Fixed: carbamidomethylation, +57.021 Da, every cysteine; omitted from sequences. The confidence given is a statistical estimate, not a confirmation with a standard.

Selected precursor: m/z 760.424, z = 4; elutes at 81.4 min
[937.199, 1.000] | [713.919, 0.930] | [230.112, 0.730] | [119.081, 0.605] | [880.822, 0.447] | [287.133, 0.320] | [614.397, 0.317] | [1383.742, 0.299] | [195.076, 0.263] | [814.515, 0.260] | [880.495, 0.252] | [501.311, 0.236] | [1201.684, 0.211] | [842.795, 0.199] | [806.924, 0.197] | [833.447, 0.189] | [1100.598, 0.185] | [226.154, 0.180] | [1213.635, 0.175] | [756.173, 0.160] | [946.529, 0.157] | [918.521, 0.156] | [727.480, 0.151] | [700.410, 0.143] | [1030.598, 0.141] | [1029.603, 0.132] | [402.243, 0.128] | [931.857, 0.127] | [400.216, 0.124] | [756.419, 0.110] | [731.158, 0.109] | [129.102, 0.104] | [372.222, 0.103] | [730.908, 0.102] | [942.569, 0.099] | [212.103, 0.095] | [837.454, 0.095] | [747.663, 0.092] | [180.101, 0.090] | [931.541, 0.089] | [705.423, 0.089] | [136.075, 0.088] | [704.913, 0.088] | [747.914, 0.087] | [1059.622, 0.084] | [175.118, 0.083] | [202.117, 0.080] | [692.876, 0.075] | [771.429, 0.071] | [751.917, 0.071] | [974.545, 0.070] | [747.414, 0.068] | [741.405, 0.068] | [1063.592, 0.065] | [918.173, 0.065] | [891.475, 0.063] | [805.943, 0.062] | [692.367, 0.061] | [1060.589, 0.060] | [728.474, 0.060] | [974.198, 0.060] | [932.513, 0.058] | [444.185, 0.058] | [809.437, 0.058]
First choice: TQGLLSEILRKEEDPKTASQSLLVNLR - 0.99
Modified residues: none; Elemental formula: C131H228N38O44; Theoretical neutral mass: 3037.6772 Da; Intensity explained: 62%; Bond coverage: 15 of 26
Interpreted peaks: {"175.118": "y(1) +R", "402.243": "y(3) +NL", "501.311": "y(4) +V", "614.397": "y(5) +L", "727.480": "y(6) +L", "814.515": "y(7) +S", "942.569": "y(8) +Q", "1029.603": "y(9) +S", "1201.684": "y(11) +TA", "713.919": "y(13)^2 +PK", "771.429": "y(14)^2 +D", "842.795": "y(22)^3", "880.495": "y(23)^3 +L", "918.173": "y(24)^3 +L", "937.199": "y(25)^3 +G", "230.112": "b(2) +TQ", "287.133": "b(3) +G", "400.216": "b(4) +L", "806.924": "b(14)^2", "704.913": "y(13)-H2O^2", "891.475": "y(16)-H2O^2", "212.103": "b(2)-H2O", "202.117": "a(2)", "372.222": "a(4)", "756.173": "prec-NH3^4", "226.154": "internal PK", "756.419": "prec-NH3^4 iso1", "880.822": "y(23)^3 iso1", "1030.598": "y(9) iso1"}

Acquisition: The sample originates from Homo sapiens. Proteins were subjected to digestion with trypsin. The spectra were recorded with HCD fragmentation.